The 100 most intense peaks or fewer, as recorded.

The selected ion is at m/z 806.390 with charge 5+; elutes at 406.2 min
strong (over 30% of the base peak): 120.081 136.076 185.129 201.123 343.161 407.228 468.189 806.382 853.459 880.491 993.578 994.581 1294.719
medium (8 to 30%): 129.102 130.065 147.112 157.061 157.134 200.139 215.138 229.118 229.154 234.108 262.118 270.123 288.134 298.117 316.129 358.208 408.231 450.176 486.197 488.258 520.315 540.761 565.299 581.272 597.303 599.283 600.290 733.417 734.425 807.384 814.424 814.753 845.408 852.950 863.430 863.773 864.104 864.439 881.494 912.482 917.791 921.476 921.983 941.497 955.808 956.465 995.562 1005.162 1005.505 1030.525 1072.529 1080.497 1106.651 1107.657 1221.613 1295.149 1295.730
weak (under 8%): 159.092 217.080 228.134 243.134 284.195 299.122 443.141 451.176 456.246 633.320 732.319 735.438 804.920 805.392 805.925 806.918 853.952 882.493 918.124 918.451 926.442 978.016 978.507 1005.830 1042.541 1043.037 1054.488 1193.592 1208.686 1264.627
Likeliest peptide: DINIDDETVFN(deam)YFDELEIHPIHIDVGKLEDAQNR (highly likely, 95%)
Elemental formula: C178H267N45O62 | Share of listed intensity explained: 31% | Bonds covered: 16 of 33 | From protein: Adenylate kinase 7 (AK7, Q96M32) | Position in protein: 562-595 | Protein's organism: Homo sapiens | Measured neutral mass: 4026.914 Da
Labelled peaks: imm. F at 120.081; imm. Y at 136.076; a2 at 201.123; b2 at 229.118; b3 at 343.161; b4 at 456.246; y4 at 488.258; y10++ at 565.299; y6 at 732.319; parent^5 at 806.382; y21+++ at 814.424; y21+++ isotope at 814.753; y7 at 845.408; y15++ at 852.950; y15++ isotope at 853.459; y22+++ at 863.430; y16-H2O++ at 912.482; y23+++ at 917.791; y23+++ isotope at 918.124; y23+++ 2nd isotope at 918.451; y16++ at 921.476; y16++ isotope at 921.983; y8-NH3 at 956.465; y17++ at 978.016; y25+++ at 1005.162; y9 at 1030.525; y18++ at 1042.541; y18++ isotope at 1043.037

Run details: The sample comes from Homo sapiens. The sample: material: ejaculated spermatozoa. Digestion of the proteins employed trypsin. Dissociation method: HCD.